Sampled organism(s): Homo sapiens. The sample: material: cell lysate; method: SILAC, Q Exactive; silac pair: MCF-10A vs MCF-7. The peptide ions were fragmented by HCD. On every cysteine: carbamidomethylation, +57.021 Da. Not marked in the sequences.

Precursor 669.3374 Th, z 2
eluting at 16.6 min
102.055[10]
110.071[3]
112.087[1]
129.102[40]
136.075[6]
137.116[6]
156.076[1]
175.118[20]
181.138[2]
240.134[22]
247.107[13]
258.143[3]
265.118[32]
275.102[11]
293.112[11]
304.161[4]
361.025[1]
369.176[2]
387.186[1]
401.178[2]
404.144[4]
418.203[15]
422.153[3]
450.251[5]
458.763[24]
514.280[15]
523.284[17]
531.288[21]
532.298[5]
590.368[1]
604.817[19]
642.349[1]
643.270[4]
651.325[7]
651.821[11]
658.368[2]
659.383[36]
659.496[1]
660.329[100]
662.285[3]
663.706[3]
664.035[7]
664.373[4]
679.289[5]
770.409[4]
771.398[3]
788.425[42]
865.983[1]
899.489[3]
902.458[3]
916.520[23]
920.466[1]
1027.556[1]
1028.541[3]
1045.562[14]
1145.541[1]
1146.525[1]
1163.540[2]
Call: EYEKEKLNER (confident)
Modifications: none
Formula: C57H92N16O21
Calculated mass: 1336.6623 Da
Mass error: -1.5 ppm
Bond coverage: 9 of 9
Species: Homo sapiens
Observed mass: 1336.660 Da
Marked peaks:
- a1, 102.055
- R-NH3 immonium, 112.087
- Y immonium, 136.075
- y1, 175.118
- internal EK-H2O, 240.134
- internal EK, 258.143
- a2, 265.118
- b2-H2O, 275.102
- b2, 293.112
- y2, 304.161
- internal EKE-H2O, 369.176
- internal EKE, 387.186
- y3-NH3, 401.178
- b3-H2O, 404.144
- y3, 418.203
- b3, 422.153
- y7-NH3++, 450.251
- y7++, 458.763
- y8-H2O++, 514.280
- y8++, 523.284
- y4, 531.288
- y9++, 604.817
- y5-NH3, 642.349
- y5, 659.383
- p-H2O++, 660.329
- b5, 679.289
- y6-H2O, 770.409
- y6-NH3, 771.398
- y6, 788.425
- y7-NH3, 899.489
- b7-H2O, 902.458
- y7, 916.520
- b7, 920.466
- y8-H2O, 1027.556
- y8-NH3, 1028.541
- y8, 1045.562
- b9-H2O, 1145.541
- b9-NH3, 1146.525